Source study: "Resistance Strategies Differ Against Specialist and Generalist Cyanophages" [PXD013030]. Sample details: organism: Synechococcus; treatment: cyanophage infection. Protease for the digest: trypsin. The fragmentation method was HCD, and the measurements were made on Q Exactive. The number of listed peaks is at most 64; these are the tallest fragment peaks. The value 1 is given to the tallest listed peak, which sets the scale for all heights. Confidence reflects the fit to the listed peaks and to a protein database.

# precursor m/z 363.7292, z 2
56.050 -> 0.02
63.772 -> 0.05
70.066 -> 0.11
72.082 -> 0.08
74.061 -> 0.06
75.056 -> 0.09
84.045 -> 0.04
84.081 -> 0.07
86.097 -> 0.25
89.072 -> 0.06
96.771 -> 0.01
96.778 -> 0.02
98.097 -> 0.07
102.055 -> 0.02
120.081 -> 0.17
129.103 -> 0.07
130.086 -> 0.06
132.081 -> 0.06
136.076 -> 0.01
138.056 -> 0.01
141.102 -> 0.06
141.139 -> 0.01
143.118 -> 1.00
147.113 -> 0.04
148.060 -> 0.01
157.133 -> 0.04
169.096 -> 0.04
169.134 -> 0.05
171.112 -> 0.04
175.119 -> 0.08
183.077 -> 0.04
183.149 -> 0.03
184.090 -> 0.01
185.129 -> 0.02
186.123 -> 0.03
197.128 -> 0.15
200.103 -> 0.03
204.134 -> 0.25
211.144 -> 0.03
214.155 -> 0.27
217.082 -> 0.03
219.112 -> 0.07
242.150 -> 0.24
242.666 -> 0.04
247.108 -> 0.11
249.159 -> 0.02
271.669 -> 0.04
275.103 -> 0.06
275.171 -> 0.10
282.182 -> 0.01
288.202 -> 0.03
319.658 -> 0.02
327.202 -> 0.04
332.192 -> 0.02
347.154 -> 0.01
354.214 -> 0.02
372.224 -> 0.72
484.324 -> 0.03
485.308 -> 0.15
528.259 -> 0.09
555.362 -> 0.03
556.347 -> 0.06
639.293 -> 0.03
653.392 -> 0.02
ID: [Carbamidomethyl]-LALPAGK (very likely, 85%)
Modified residues: carbamidomethylation on the N-terminus; Theoretical neutral mass: 725.4436 Da; Explained intensity: 67%; Neutral mass: 725.444 Da
Fragment matches:
mz,ion
147.11,y1+
204.13,y2+
275.17,y3+
372.22,y4+
485.31,y5+
556.35,y6+
171.11,b1+
242.15,b2+
129.10,y1-H2O+
130.09,y1-NH3+
186.12,y2-H2O+
354.21,y4-H2O+
143.12,a1+
214.16,a2+
141.10,internal PA-CO
157.13,internal AL-CO
169.10,internal PA
183.15,internal LP-CO
185.13,internal AL
211.14,internal LP
282.18,internal ALP
70.07,P immonium
84.08,K-NH3 immonium
86.10,L/I immonium